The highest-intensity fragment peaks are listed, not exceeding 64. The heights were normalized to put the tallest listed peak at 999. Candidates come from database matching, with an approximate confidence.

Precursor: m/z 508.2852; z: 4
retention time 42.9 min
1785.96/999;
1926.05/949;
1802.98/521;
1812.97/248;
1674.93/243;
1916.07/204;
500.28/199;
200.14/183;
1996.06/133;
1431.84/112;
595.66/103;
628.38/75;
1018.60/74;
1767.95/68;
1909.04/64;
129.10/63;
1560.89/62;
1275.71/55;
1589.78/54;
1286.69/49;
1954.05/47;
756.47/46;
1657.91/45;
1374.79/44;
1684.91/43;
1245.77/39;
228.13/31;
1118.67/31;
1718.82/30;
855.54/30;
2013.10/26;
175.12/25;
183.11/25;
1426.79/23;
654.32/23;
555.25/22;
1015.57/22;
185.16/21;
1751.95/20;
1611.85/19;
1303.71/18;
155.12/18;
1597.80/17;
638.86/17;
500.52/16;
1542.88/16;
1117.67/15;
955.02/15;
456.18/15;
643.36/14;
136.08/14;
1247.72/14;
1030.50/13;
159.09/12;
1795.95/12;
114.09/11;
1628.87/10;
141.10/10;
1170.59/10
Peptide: NIQNEWKVYVKKPLDR (99%)
PTMs: none
Precursor mass error: +0.4 ppm
Share of listed intensity explained: 56%
Protein: FAT atypical cadherin 1 (FAT1, A0A3Q1M5W5)
Species: Bos taurus
Measured neutral mass: 2029.112 Da
Order taken from the database: P13-D15
Peak assignments:
y1 +R: 175.12
y4 +PLD: 500.28
y5 +K: 628.38
y6 +K: 756.47
y7 +V: 855.54
y8 +Y: 1018.60
y9 +V: 1117.67
y10 +K: 1245.77
y11 +W: 1431.84
y12 +E: 1560.89
y13 +N: 1674.93
y14 +Q: 1802.98
y15 +I: 1916.07
b2 +NI: 228.13
y12-H2O: 1542.88
y13-NH3: 1657.91
y14-NH3: 1785.96
a2: 200.14
precursor(2+): 1015.57
immonium Y: 136.08
immonium W: 159.09

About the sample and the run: Organism(s): Bos taurus. Immunopeptidomics of Theileria parva-infected bovine lymphocyte cell lines with defined BoLA genotypes, to identify parasite peptides presented by BoLA-I and BoLA-DR as candidate T-cell antigens. These runs hold BoLA-DR (ILA-21) eluted peptides from individual cell lines, split into pooled odd and even HPLC fractions. Cell lysis, BoLA-I depletion then BoLA-DR immunoaffinity capture (ILA-21), acid elution, RP-HPLC fractionation with odd/even pooling; nanoLC-MS/MS on PepMap C18, HCD top20 on Orbitrap Fusion Lumos or Q Exactive HF-X. Peptides analyzed as is, no protease digest.